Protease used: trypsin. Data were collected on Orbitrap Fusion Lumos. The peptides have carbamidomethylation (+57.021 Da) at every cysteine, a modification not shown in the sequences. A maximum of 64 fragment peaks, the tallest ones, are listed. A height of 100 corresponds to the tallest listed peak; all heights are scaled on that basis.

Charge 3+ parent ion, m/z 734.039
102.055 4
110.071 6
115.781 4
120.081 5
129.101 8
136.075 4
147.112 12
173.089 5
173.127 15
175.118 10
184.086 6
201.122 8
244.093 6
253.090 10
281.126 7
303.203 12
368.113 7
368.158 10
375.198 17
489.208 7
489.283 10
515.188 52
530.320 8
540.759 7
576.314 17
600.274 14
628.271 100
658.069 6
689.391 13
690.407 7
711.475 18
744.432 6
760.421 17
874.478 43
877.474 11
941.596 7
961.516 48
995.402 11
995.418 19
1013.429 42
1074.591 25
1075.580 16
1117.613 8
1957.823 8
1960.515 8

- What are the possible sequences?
  DHDFIPSNSILSNALSWGVK [very strong]

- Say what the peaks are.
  {"147.112": "y1", "303.203": "y3", "489.283": "y4", "576.314": "y5", "689.391": "y6", "760.421": "y7", "874.478": "y8", "961.516": "y9", "1074.591": "y10", "253.090": "b2", "368.113": "b3", "515.188": "b4", "628.271": "b5", "1013.429": "b9", "129.101": "y1-H2O", "995.418": "b9-H2O", "600.274": "a5", "173.127": "SI-CO internal", "201.122": "SI internal", "110.071": "immonium H", "120.081": "immonium F"}